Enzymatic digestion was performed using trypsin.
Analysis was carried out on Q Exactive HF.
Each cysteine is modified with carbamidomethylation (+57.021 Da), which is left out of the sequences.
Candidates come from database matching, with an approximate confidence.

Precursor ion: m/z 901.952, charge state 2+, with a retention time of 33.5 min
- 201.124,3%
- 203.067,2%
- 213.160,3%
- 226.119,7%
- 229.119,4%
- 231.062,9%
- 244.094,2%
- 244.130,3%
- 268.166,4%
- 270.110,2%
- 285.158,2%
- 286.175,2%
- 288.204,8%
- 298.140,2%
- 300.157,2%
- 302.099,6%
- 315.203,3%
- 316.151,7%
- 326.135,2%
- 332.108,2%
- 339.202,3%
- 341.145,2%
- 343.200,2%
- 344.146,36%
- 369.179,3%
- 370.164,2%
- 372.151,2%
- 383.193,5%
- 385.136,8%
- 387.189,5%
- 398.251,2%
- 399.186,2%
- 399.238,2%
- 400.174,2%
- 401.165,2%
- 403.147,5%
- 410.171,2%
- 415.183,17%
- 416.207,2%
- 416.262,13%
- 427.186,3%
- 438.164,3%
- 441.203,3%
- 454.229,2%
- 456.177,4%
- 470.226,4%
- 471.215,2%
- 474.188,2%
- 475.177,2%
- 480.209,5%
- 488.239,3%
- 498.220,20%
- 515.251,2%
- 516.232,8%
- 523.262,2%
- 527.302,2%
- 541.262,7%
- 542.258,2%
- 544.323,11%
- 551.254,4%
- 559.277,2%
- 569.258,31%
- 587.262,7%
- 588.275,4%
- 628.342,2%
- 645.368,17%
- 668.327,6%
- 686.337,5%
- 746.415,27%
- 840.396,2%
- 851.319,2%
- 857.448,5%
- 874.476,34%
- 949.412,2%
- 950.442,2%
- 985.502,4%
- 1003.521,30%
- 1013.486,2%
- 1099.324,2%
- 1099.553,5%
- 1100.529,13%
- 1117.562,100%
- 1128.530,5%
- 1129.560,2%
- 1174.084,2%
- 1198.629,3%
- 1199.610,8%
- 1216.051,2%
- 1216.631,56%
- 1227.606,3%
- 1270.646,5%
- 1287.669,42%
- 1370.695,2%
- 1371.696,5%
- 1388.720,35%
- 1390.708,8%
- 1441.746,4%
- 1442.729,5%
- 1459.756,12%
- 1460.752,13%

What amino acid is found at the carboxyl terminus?
R (arginine).

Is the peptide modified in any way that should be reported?
None.

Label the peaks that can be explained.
{"y9+": 1117.562, "y10+": 1216.631, "y11+": 1287.669, "b3+": 344.146, "y12+": 1388.720, "y7+": 874.476, "b6-H2O+": 569.258, "y8+": 1003.521, "y6+": 746.415, "b5-H2O+": 498.220, "b4+": 415.183, "y5+": 645.368, "y3+": 416.262, "y9-NH3+": 1100.529, "y13+ M+1": 1460.752, "y13+": 1459.756, "y4+": 544.323, "b2+": 231.062, "y2+": 288.204, "y10-NH3+": 1199.610, "b5+": 516.232, "b6+": 587.262, "int. ATA-H2O": 226.119, "a3+": 316.151, "b7-H2O+": 668.327, "y11-NH3+": 1270.646, "y12-NH3+": 1371.696, "y9-H2O+": 1099.553, "b7+": 686.337, "a4+": 387.189, "y7-NH3+": 857.448, "y13-NH3+": 1442.729, "y13-H2O+": 1441.746, "y8-H2O+": 985.502, "int. IAT-H2O": 268.166, "int. DI": 229.119, "int. ATA": 244.130, "y10-H2O+": 1198.629, "int. DI-CO": 201.124, "a5+": 488.239, "a2+": 203.067, "int. DIA": 300.157, "a6+": 559.277, "int. NEQ": 372.151, "y12-H2O+": 1370.695, "b3-H2O+": 326.135, "y3-H2O+": 398.251, "y3-NH3+": 399.238, "int. ATAV": 343.200, "y5-NH3+": 628.342, "int. NE": 244.094, "int. IAT": 286.175, "int. AVN": 285.158}

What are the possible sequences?
#1 DDIATAVNEQTTQQIR - 99%

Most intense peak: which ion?
The peak at m/z 1117.562 comes from y9+, that is, the last 9 residues (NEQTTQQIR), charge 1+.

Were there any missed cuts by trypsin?
None were missed.

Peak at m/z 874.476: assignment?
The ion y7+ accounts for m/z 874.476: the last 7 residues (QTTQQIR), charge 1+.

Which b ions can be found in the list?
b2, b3, b4, b5, b6 and b7.